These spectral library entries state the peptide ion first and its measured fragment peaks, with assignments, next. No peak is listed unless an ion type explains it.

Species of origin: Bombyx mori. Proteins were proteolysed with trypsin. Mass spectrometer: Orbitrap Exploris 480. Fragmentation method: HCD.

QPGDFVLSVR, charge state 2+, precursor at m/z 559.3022
120.081=100% "F immonium"
175.119=80% "y_1"
208.109=21% "b_2-H2O"
209.093=25% "b_2-NH3"
226.119=24% "b_2"
381.142=25% "b_4-NH3"
474.306=32% "y_4"
550.301=56% "p-H2O++"
573.374=24% "y_5"
720.441=24% "y_6"
892.484=28% "y_8"
ID confidence: 99%